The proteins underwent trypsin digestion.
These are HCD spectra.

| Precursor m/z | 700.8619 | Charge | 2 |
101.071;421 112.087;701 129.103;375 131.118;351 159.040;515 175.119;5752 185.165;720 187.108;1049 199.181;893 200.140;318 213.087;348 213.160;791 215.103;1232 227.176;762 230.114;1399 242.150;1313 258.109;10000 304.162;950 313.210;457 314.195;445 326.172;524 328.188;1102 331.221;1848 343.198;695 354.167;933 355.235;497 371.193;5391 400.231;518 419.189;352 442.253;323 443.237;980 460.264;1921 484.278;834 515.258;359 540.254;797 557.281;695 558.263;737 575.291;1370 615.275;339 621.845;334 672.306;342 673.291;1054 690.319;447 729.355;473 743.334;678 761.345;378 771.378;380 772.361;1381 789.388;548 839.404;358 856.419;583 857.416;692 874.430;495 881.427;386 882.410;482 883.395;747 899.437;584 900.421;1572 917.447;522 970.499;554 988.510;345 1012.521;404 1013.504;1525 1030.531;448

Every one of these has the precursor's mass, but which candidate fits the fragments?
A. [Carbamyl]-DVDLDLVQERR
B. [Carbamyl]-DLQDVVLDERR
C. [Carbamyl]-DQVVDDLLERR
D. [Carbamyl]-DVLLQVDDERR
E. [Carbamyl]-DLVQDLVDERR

Option D. Matches among the b and y ions: 6 for A, 6 for B, 5 for C, 13 for D and 8 for E.

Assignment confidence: 99%
Annotation: y1 +R 175.12 | y2 +R 331.22 | y3 +E 460.26 | y4 +D 575.29 | y5 +D 690.32 | y6 +V 789.39 | y7 +Q 917.45 | y8 +L 1030.53 | y10^2 +VL 621.85 | b1 +[Carbamyl]-D 159.04 | b2 +V 258.11 | b3 +L 371.19 | b4 +L 484.28 | y2-H2O 313.21 | y2-NH3 314.20 | y3-H2O 442.25 | y3-NH3 443.24 | y4-H2O 557.28 | y4-NH3 558.26 | y5-H2O 672.31 | y5-NH3 673.29 | y6-H2O 771.38 | y6-NH3 772.36 | y7-H2O 899.44 | y7-NH3 900.42 | y8-H2O 1012.52 | y8-NH3 1013.50 | a2 230.11 | a3 343.20 | int(VL-CO) 185.17 | int(VD-CO) 187.11 | int(LL-CO) 199.18 | int(VL) 213.16 | int(VD) 215.10 | int(LL) 227.18 | int(LQ) 242.15 | int(LLQ) 355.24 | imm. Q 101.07 | imm. R-NH3 112.09